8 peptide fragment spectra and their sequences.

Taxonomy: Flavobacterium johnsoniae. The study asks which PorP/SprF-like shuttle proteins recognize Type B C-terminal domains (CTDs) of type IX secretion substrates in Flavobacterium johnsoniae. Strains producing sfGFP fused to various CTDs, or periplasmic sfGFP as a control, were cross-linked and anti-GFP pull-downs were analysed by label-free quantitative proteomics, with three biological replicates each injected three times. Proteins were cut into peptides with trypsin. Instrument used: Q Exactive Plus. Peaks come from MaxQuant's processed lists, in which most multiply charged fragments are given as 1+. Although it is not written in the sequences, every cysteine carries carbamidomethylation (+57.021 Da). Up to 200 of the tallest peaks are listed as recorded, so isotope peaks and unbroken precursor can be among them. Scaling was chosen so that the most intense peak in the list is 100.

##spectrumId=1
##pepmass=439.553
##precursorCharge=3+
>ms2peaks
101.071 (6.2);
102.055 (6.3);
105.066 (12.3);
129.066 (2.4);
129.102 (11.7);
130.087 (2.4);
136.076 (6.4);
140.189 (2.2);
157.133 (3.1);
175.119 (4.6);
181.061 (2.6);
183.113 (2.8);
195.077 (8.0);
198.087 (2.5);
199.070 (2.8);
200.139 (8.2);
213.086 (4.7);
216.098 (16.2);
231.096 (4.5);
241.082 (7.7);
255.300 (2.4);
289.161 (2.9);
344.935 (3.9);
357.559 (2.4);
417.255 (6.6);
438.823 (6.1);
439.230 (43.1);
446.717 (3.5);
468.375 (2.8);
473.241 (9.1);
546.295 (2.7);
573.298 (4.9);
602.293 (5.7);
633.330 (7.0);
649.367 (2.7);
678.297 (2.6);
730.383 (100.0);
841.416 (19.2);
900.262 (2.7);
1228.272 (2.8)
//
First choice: EEISQPSENRK
Probability: 99%
Peak annotations: 417.26 = y3; 546.30 = y4; 633.33 = y5; 730.38 = y6; 473.24 = y8++; 129.10 = y1-H2O; 130.09 = y1-NH3; 841.42 = y7-NH3; 241.08 = b2-H2O; 102.06 = a1; 231.10 = a2; 198.09 = int SQ-H2O; 216.10 = int SQ; 101.07 = imm. Q

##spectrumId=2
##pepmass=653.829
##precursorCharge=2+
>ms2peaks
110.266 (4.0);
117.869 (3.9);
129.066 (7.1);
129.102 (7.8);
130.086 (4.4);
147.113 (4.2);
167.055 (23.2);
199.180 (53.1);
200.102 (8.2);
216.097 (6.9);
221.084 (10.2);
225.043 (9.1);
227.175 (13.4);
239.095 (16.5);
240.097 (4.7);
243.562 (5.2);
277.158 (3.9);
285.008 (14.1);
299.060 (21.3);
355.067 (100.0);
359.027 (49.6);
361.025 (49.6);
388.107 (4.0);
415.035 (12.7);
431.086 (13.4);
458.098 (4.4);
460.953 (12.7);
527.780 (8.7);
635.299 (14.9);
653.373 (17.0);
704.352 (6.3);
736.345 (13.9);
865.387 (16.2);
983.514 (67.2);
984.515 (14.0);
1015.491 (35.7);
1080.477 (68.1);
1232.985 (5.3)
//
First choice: IISQETGQSTDK
Probability: 90%
Peak annotations: 147.11 = y1; 635.30 = y6; 736.35 = y7; 865.39 = y8; 1080.48 = y10; 227.18 = b2; 129.10 = y1-H2O; 130.09 = y1-NH3; 199.18 = a2

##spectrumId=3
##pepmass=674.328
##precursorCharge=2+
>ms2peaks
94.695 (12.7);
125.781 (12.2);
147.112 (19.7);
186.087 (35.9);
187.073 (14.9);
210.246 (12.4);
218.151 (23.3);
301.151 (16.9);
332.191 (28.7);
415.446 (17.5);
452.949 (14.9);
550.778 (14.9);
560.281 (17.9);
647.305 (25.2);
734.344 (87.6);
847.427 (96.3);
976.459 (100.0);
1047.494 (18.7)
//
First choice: VSNAEISSEQQR
Probability: 99%
Peak annotations: 560.28 = y4; 647.31 = y5; 734.34 = y6; 847.43 = y7; 976.46 = y8; 1047.49 = y9; 301.15 = b3; 186.09 = int NA

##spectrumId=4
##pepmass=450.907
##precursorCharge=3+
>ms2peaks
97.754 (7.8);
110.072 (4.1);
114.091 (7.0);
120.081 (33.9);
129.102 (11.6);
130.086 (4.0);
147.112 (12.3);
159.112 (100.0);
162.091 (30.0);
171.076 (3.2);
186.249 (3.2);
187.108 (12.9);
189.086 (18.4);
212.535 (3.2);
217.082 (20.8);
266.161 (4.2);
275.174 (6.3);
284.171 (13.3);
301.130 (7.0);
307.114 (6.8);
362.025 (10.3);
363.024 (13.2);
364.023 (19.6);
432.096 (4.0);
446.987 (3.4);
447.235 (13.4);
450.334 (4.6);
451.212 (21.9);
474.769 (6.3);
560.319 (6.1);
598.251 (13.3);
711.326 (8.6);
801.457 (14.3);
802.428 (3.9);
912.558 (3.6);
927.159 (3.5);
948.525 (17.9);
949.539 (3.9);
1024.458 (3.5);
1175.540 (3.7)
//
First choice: SVSEFGALLYHK
Probability: 99%
Peak annotations: 147.11 = y1; 284.17 = y2; 447.24 = y3; 560.32 = y4; 801.46 = y7; 948.53 = y8; 474.77 = y8++; 187.11 = b2; 129.10 = y1-H2O; 130.09 = y1-NH3; 266.16 = y2-H2O; 159.11 = a2; 189.09 = int SE-CO; 217.08 = int SE; 301.13 = int YH; 110.07 = imm. H; 120.08 = imm. F

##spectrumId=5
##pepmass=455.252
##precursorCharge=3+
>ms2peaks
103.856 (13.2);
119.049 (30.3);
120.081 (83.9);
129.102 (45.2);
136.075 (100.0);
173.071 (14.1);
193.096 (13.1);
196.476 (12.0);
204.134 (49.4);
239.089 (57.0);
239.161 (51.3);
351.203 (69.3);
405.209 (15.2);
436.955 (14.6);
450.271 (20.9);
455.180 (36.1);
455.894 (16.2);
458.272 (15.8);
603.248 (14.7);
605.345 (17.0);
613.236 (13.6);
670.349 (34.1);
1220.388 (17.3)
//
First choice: KFLFSAGYVFGK
Probability: 90%
Peak annotations: 204.13 = y2; 351.20 = y3; 450.27 = y4; 670.35 = y6; 129.10 = y1-H2O; 605.35 = b5-H2O; 120.08 = imm. F; 136.08 = imm. Y

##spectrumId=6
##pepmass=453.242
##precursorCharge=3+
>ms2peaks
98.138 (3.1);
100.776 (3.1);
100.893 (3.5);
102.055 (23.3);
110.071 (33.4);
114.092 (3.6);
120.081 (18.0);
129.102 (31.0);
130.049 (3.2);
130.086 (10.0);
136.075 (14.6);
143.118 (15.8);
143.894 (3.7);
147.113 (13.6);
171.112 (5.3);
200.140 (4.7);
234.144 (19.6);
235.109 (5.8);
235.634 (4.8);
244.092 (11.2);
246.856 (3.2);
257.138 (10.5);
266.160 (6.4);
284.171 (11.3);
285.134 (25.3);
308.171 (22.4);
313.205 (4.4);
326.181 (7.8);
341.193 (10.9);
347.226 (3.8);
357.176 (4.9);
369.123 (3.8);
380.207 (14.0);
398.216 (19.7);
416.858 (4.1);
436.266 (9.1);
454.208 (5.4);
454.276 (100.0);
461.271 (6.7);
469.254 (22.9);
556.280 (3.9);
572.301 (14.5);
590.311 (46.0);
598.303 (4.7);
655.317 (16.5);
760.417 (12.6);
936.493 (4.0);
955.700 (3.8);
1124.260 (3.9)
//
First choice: HFIAEGIENISK
Probability: 99%
Peak annotations: 147.11 = y1; 234.14 = y2; 347.23 = y3; 461.27 = y4; 590.31 = y5; 760.42 = y7; 285.13 = b2; 398.22 = b3; 469.25 = b4; 598.30 = b5; 655.32 = b6; 129.10 = y1-H2O; 130.09 = y1-NH3; 572.30 = y5-H2O; 380.21 = b3-H2O; 257.14 = a2; 143.12 = int GI-CO; 171.11 = int GI; 244.09 = int EN; 357.18 = int IEN; 102.06 = imm. E; 110.07 = imm. H; 120.08 = imm. F

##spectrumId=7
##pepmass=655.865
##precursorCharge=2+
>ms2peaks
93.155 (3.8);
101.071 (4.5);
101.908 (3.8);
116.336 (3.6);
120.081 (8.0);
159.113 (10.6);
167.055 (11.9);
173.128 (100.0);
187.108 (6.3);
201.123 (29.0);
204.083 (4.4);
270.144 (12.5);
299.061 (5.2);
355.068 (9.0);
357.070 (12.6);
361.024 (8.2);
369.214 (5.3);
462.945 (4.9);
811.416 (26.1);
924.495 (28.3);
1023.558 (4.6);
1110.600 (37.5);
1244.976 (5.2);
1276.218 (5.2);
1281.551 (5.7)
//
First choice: TVSVIDLSTFTK
Probability: 90%
Peak annotations: 811.42 = y7; 924.50 = y8; 1023.56 = y9; 1110.60 = y10; 201.12 = b2; 270.14 = b3-H2O; 369.21 = b4-H2O; 173.13 = a2; 159.11 = int VS-CO; 187.11 = int VS; 120.08 = imm. F

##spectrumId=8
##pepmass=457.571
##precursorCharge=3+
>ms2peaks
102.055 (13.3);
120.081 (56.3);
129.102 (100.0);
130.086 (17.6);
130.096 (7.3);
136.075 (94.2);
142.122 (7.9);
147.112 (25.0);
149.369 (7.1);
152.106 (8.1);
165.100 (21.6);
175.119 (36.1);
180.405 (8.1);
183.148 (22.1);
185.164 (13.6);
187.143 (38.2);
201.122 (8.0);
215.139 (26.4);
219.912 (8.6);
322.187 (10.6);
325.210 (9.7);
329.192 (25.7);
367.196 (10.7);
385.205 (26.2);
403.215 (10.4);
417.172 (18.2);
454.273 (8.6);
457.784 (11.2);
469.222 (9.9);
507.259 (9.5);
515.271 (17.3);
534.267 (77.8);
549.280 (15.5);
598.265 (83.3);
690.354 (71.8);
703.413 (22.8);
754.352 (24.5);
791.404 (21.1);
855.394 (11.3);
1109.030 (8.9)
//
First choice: LTSTITGVEM[Oxidation]FR
Probability: 99%
Peak annotations: 175.12 = y1; 322.19 = y2; 469.22 = y3; 598.27 = y4; 754.35 = y6; 855.39 = y7; 215.14 = b2; 403.22 = b4; 534.27 = y4-CH4SO; 690.35 = y6-CH4SO; 791.40 = y7-CH4SO; 385.21 = b4-H2O; 187.14 = a2; 102.06 = imm. E; 120.08 = imm. F